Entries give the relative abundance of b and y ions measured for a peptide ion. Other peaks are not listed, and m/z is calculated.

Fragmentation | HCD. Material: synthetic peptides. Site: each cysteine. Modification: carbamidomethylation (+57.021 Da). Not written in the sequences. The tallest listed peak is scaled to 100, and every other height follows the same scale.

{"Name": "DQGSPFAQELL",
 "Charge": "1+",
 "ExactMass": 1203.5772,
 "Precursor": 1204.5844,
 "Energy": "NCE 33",
 "data": [[132.102,9,"y1"],[244.093,63,"b2"],[245.186,13,"y2"],[301.114,36,"b3"],[374.229,10,"y3"],[388.146,71,"b4"],[485.199,24,"b5"],[502.287,17,"y4"],[632.267,34,"b6"],[703.305,48,"b7"],[817.445,100,"y7"],[831.363,25,"b8"],[904.477,4,"y8"],[960.406,31,"b9"],[1073.490,9,"b10"]]}

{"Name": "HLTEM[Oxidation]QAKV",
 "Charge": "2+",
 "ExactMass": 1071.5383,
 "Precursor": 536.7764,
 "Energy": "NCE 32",
 "data": [[118.086,2,"y1"],[246.181,39,"y2"],[251.150,100,"b2"],[314.642,15,"b5(2+)"],[317.218,10,"y3"],[352.198,9,"b3"],[378.671,9,"b6(2+)"],[414.189,3,"b7(2+)"],[445.277,4,"y4"],[481.241,18,"b4"],[592.312,5,"y5"],[628.276,21,"b5"],[721.355,4,"y6"],[756.334,25,"b6"],[822.403,42,"y7"],[827.372,30,"b7"],[935.487,17,"y8"],[955.467,1,"b8"]]}

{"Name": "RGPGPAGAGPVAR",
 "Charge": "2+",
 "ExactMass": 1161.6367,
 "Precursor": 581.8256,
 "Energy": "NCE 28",
 "data": [[175.119,100,"y1"],[214.130,6,"b2"],[409.717,24,"b10(2+)"],[459.251,37,"b11(2+)"],[475.264,8,"y11(2+)"],[494.770,34,"b12(2+)"],[536.294,21,"b6"],[664.353,8,"b8"],[721.374,45,"b9"],[795.447,10,"y9"],[917.495,50,"b11"],[949.521,11,"y11"],[988.532,87,"b12"],[1006.543,96,"y12"]]}

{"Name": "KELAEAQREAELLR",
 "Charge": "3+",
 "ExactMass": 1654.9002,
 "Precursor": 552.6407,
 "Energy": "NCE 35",
 "data": [[175.119,31,"y1"],[258.145,5,"b2"],[288.203,5,"y2"],[301.187,1,"y5(2+)"],[371.229,3,"b3"],[401.287,14,"y3"],[442.266,1,"b4"],[443.759,2,"y7(2+)"],[463.756,1,"b8(2+)"],[507.788,2,"y8(2+)"],[528.278,1,"b9(2+)"],[530.330,8,"y4"],[543.307,23,"y9(2+)"],[563.796,1,"b10(2+)"],[571.309,1,"b5"],[601.367,6,"y5"],[607.828,14,"y10(2+)"],[628.318,3,"b11(2+)"],[642.346,1,"b6"],[643.347,45,"y11(2+)"],[684.859,1,"b12(2+)"],[699.889,100,"y12(2+)"],[730.409,5,"y6"],[741.402,1,"b13(2+)"],[764.410,98,"y13(2+)"],[770.404,8,"b7"]]}

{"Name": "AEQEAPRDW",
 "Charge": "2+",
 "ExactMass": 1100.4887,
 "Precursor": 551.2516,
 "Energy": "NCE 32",
 "data": [[201.087,30,"b2"],[205.097,3,"y1"],[287.143,10,"y4(2+)"],[320.124,2,"y2"],[322.661,5,"y5(2+)"],[329.146,17,"b3"],[451.212,3,"y7(2+)"],[476.225,7,"y3"],[529.225,1,"b5"],[573.278,100,"y4"],[644.315,76,"y5"],[773.358,71,"y6"],[897.406,2,"b8"],[901.416,53,"y7"],[1030.459,2,"y8"]]}

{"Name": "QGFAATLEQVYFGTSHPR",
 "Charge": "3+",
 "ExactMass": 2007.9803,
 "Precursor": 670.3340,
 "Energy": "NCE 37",
 "data": [[175.119,29,"y1"],[186.087,11,"b2"],[205.119,3,"y3(2+)"],[272.172,38,"y2"],[299.159,4,"y5(2+)"],[327.670,5,"y6(2+)"],[333.156,11,"b3"],[401.204,7,"y7(2+)"],[404.193,3,"b4"],[409.231,10,"y3"],[475.230,6,"b5"],[496.263,16,"y4"],[576.278,6,"b6"],[597.310,15,"y5"],[654.332,100,"y6"],[689.362,6,"b7"],[801.400,88,"y7"],[803.405,10,"y14(2+)"],[818.404,6,"b8"],[946.463,9,"b9"],[964.464,96,"y8"],[1063.532,33,"y9"],[1191.591,16,"y10"],[1320.633,9,"y11"],[1433.717,3,"y12"]]}

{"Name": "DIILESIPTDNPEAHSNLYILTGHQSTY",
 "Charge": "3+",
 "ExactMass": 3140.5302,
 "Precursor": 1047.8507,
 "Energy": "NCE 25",
 "data": [[229.118,12,"b2"],[283.129,1,"y2"],[342.202,19,"b3"],[455.286,10,"b4"],[498.219,1,"y4"],[584.329,7,"b5"],[635.278,2,"y5"],[671.361,6,"b6"],[692.300,3,"y6"],[784.445,1,"b7"],[793.348,4,"y7"],[906.432,7,"y8"],[917.442,1,"y16(2+)"],[965.968,3,"y17(2+)"],[1019.516,3,"y9"],[1022.990,8,"y18(2+)"],[1080.503,3,"y19(2+)"],[1131.027,2,"y20(2+)"],[1179.553,100,"y21(2+)"],[1182.579,3,"y10"],[1236.095,10,"y22(2+)"],[1279.612,15,"y23(2+)"],[1295.663,1,"y11"],[1344.133,13,"y24(2+)"],[1400.675,9,"y25(2+)"],[1409.706,1,"y12"],[1457.217,1,"y26(2+)"],[1496.738,1,"y13"],[1633.797,2,"y14"],[1704.834,1,"y15"]]}

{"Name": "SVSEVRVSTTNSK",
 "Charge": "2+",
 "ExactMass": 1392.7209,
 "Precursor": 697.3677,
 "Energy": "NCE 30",
 "data": [[147.113,56,"y1"],[187.108,43,"b2"],[234.145,78,"y2"],[274.140,13,"b3"],[348.188,40,"y3"],[496.280,38,"y9(2+)"],[604.318,100,"y11(2+)"],[637.315,29,"y6"],[658.352,18,"b6"],[844.452,36,"b8"],[892.485,18,"y8"],[945.500,25,"b9"],[991.553,14,"y9"],[1046.548,54,"b10"],[1160.591,86,"b11"],[1207.628,79,"y11"],[1247.623,46,"b12"]]}

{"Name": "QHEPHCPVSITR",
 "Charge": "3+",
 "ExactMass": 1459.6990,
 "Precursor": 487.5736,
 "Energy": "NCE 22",
 "data": [[175.119,3,"y1"],[266.125,7,"b2"],[315.143,2,"b5(2+)"],[336.706,42,"y6(2+)"],[389.251,2,"y3"],[395.158,35,"b6(2+)"],[395.167,35,"b3"],[416.721,35,"y7(2+)"],[476.283,29,"y4"],[485.250,8,"y8(2+)"],[493.219,3,"b8(2+)"],[533.777,71,"y9(2+)"],[575.351,3,"y5"],[598.298,17,"y10(2+)"],[629.279,7,"b5"],[666.828,7,"y11(2+)"],[672.404,100,"y6"],[789.310,18,"b6"],[832.435,16,"y7"]]}

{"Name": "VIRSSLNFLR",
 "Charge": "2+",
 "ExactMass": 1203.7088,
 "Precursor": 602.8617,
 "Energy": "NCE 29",
 "data": [[175.119,100,"y1"],[213.160,21,"b2"],[288.203,4,"y2"],[369.261,25,"b3"],[385.730,4,"b7(2+)"],[496.785,7,"y8(2+)"],[553.327,7,"y9(2+)"],[656.409,5,"b6"],[662.398,5,"y5"],[749.430,14,"y6"],[770.452,31,"b7"],[836.462,70,"y7"],[917.520,52,"b8"],[1030.604,59,"b9"]]}

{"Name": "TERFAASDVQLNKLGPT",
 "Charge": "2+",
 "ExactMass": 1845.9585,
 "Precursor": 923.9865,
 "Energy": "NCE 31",
 "data": [[217.118,42,"y2"],[274.140,16,"y3"],[387.199,7,"b3"],[439.704,8,"b8(2+)"],[489.238,10,"b9(2+)"],[515.319,22,"y5"],[534.267,4,"b4"],[553.267,16,"b10(2+)"],[605.304,9,"b5"],[609.809,7,"b11(2+)"],[629.362,15,"y6"],[666.831,4,"b12(2+)"],[676.341,11,"b6"],[730.878,10,"b13(2+)"],[730.891,10,"y14(2+)"],[742.446,6,"y7"],[763.373,7,"b7"],[787.420,100,"b14(2+)"],[808.941,4,"y15(2+)"],[815.931,56,"b15(2+)"],[864.457,4,"b16(2+)"],[870.504,2,"y8"],[873.463,3,"y16(2+)"],[878.400,64,"b8"],[969.573,7,"y9"],[977.469,29,"b9"],[1084.600,2,"y10"],[1105.527,47,"b10"],[1171.632,2,"y11"],[1218.611,32,"b11"],[1332.654,32,"b12"],[1460.749,13,"b13"],[1460.774,13,"y14"],[1573.833,4,"b14"],[1630.855,3,"b15"]]}

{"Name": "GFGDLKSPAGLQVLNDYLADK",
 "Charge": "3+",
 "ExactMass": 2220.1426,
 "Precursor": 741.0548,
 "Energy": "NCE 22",
 "data": [[147.113,6,"y1"],[205.097,9,"b2"],[262.140,30,"y2"],[333.177,29,"y3"],[377.146,6,"b4"],[446.261,12,"y4"],[465.738,5,"b10(2+)"],[476.243,8,"y8(2+)"],[490.230,7,"b5"],[522.280,31,"b11(2+)"],[525.777,17,"y9(2+)"],[586.309,100,"b12(2+)"],[589.806,21,"y10(2+)"],[609.324,9,"y5"],[618.325,7,"b6"],[635.843,73,"b13(2+)"],[646.348,2,"y11(2+)"],[674.859,2,"y12(2+)"],[692.385,25,"b14(2+)"],[705.357,5,"b7"],[710.378,2,"y13(2+)"],[724.351,17,"y6"],[749.407,12,"b15(2+)"],[758.904,3,"y14(2+)"],[802.409,3,"b8"],[802.420,3,"y15(2+)"],[806.920,6,"b16(2+)"],[838.394,69,"y7"],[866.467,4,"y16(2+)"],[873.446,9,"b9"],[888.452,6,"b17(2+)"],[923.009,3,"y17(2+)"],[930.468,17,"b10"],[944.994,7,"b18(2+)"],[951.478,78,"y8"],[980.512,12,"b19(2+)"],[980.523,12,"y18(2+)"],[1009.034,13,"y19(2+)"],[1038.026,3,"b20(2+)"],[1043.552,28,"b11"],[1050.547,40,"y9"],[1171.611,12,"b12"],[1178.605,12,"y10"],[1270.679,5,"b13"]]}

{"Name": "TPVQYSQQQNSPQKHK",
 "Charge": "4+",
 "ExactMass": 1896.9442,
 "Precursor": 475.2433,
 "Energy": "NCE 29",
 "data": [[147.113,19,"y1"],[199.108,16,"b2"],[284.172,37,"y2"],[298.176,22,"b3"],[319.193,8,"y5(2+)"],[362.709,8,"y6(2+)"],[408.214,7,"y10(3+)"],[412.267,9,"y3"],[419.730,23,"y7(2+)"],[426.235,100,"b4"],[483.759,35,"y8(2+)"],[547.789,37,"y9(2+)"],[589.298,69,"b5"],[611.818,16,"y10(2+)"],[637.378,36,"y5"],[655.334,20,"y11(2+)"],[676.330,27,"b6"],[724.410,17,"y6"],[804.389,10,"b7"],[838.453,17,"y7"],[966.512,2,"y8"]]}

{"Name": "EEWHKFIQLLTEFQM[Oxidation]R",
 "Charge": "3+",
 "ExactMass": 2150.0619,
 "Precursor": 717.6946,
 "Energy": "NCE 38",
 "data": [[175.119,100,"y1"],[259.092,29,"b2"],[322.154,6,"y2"],[450.213,25,"y3"],[485.743,8,"b7(2+)"],[582.231,37,"b4"],[597.281,72,"y4"],[710.326,41,"b5"],[726.324,38,"y5"],[827.372,97,"y6"],[857.394,33,"b6"],[940.456,46,"y7"],[970.478,23,"b7"],[1053.540,19,"y8"],[1098.537,11,"b8"]]}